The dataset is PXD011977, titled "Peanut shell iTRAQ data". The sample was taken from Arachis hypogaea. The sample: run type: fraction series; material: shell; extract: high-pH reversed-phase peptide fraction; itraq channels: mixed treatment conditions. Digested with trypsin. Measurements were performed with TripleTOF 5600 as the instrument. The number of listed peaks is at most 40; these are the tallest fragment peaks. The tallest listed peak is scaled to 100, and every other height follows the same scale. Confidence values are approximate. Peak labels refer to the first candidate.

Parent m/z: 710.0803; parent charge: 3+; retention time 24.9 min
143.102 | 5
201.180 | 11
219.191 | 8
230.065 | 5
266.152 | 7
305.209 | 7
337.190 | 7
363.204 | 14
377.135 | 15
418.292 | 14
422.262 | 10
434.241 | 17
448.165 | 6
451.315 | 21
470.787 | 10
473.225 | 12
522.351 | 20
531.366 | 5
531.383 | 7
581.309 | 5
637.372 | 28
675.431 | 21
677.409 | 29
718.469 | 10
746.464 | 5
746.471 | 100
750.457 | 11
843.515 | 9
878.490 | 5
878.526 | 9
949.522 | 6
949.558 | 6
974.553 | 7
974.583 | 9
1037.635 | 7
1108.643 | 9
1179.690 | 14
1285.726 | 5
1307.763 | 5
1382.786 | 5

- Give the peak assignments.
  451.32: y1 +K(+304.21)
522.35: y2 +A
637.37: y3 +D
750.46: y4 +L
878.53: y6 +GA
949.56: y7 +A
1285.73: y11
1382.79: y12 +P
418.29: b1 +(+304.21)-L
531.38: b2 +L
675.43: b4 +SG
746.47: b5 +A
843.52: b6 +P
1037.64: b8 +PP
1108.64: b9 +A
1179.69: b10 +A
1307.76: b12 +AG
718.47: a5
305.21: intact tag

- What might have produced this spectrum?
  (+304.21)-LLSGAPPPAAAGALDAK(+304.21)
ID confidence: high

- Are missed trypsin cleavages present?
  No missed cleavages.